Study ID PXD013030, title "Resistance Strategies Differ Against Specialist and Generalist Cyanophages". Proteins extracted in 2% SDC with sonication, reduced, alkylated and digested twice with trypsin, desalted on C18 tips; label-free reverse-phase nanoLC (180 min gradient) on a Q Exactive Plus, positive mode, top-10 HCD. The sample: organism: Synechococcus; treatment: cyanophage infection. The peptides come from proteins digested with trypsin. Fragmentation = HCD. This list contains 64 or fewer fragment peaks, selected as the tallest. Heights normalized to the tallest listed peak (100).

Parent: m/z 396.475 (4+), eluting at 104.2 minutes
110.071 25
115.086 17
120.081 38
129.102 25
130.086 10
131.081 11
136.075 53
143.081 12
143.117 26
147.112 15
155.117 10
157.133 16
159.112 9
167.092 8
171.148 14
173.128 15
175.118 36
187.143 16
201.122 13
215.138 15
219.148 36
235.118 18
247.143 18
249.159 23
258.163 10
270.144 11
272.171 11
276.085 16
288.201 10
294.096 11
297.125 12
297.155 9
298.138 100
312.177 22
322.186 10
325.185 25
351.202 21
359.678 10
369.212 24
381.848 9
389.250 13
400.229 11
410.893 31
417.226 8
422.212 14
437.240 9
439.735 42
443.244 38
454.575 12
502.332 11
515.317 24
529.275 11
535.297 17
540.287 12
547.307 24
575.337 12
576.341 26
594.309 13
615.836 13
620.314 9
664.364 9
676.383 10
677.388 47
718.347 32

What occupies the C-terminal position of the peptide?
Arginine, symbol R.

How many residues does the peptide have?
It has 14 residues.

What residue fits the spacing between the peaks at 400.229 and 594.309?
The peaks are 194.080 apart, matching histidine (H) with carbamidomethylation with residue mass 194.080.

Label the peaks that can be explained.
immonium H at 110.071 | a2+ at 115.086 | b2+ at 143.081 | y1+ at 175.118 | y2+ at 272.171 | y3+ at 400.229 | y10+++ at 410.893 | y11+++ at 443.244 | y9++ at 547.307 | y4+ at 594.309 | y10++ at 615.836 | y11++ at 664.364

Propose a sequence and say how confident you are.
AALPHSSIVLH[+57.0215]QPR 0.90